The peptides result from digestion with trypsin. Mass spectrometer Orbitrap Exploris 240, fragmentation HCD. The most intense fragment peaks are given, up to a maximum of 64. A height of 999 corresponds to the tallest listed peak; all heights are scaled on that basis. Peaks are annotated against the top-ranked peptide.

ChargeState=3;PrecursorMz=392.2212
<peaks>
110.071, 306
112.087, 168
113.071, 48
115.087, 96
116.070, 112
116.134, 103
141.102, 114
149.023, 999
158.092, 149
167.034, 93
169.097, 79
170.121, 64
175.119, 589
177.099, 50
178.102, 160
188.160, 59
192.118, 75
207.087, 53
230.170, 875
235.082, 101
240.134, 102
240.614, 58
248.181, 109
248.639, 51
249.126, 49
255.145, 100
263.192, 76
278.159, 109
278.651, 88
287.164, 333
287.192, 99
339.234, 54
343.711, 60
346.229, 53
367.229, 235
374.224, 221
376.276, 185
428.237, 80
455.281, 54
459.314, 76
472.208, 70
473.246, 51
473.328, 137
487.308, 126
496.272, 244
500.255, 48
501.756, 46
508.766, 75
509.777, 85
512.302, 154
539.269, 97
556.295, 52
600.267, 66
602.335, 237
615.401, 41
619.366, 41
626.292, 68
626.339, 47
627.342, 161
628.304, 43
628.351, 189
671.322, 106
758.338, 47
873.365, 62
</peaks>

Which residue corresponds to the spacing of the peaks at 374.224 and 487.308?
The interval measures 113.084 and matches leucine or isoleucine (L/I), residue mass 113.084.

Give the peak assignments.
112.087: Imm-R-NH3; 158.092: y1-NH3; 175.119: y1; 230.170: intact tag; 278.651: y4-NH3 2+; 287.164: y4 2+; 287.192: b1; 346.229: a2; 374.224: b2; 428.237: y3-NH3; 459.314: a3; 487.308: b3; 556.295: y4-NH3; 602.335: b4; 671.322: y5-NH3

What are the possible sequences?
  (tmt)-GSLDQNRR, 0.95

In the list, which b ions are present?
b1, b2, b3 and b4.

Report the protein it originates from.
Glutathione synthetase (Gss, P51855), residues 246 to 253 (shared; other genes: 1).

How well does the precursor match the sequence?
The mass error is 0.0 ppm, as the calculated m/z is 392.2212.

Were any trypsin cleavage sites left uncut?
It contains 1, located after R7.